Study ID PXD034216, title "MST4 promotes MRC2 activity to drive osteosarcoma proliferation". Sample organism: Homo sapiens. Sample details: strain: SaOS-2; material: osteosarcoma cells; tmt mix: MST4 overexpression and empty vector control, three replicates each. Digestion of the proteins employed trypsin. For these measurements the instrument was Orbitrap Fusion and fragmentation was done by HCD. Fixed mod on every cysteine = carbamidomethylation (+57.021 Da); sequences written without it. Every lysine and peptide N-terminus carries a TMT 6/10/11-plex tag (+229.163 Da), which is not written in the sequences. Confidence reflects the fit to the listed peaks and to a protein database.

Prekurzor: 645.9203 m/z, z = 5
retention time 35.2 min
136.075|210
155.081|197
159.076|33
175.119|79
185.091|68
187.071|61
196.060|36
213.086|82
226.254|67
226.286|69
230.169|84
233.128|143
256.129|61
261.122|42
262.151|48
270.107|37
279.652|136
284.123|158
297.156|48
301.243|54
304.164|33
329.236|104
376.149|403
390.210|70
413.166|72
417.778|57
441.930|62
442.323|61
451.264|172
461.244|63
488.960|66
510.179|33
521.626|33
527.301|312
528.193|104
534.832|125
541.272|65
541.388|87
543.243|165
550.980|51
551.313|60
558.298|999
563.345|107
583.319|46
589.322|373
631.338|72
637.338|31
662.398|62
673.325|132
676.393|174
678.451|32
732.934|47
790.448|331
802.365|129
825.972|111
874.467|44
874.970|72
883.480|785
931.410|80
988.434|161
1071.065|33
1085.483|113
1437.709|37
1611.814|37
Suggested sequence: VLVHRPHGPELDADPYDPGEEDPAQSR
ID confidence: 99%
Modified residues: only the fixed ones
Formula: C137[13C]4H214N39[15N]O47
Theoretical neutral mass: 3224.5690 Da
Intensity explained: 91%
Backbone bonds with an ion: 22 of 26
Species: Homo sapiens
Precursor neutral mass: 3224.565 Da
Order not fixed by the main ion series: P6-H7, P9-E10, P15-D17
Interpreted peaks:
- 136.075: imm Y
- 155.081: int GP
- 159.076: int DA-28
- 175.119: y1
- 185.091: int DP-28
- 187.071: int DA
- 213.086: int DP
- 230.169: tag ion
- 233.128: int PY-28
- 261.122: int PY
- 262.151: y2
- 270.107: int DPG
- 279.652: y5^2
- 284.123: int GPE
- 297.156: int PAQ
- 301.243: a1
- 329.236: b1
- 376.149: int DPY
- 390.210: y3
- 413.166: int PGEE
- 417.778: b5^2
- 442.323: b2
- 451.264: b10^3
- 461.244: y4
- 488.960: b11^3
- 527.301: b12^3
- 528.193: int PGEED
- 534.832: b7^2
- 541.272: y5-17
- 541.388: b3
- 543.243: y10^2
- 550.980: b13^3
- 551.313: b13^3+i
- 558.298: y5
- 563.345: b8^2
- 589.322: b14^3
- 673.325: y6
- 676.393: b10^2
- 678.451: b4
- 732.934: b11^2
- 790.448: b12^2
- 802.365: y7
- 825.972: b13^2
- 874.467: b14-18^2
- 874.970: b14-17^2
- 883.480: b14^2
- 931.410: y8
- 988.434: y9
- 1085.483: y10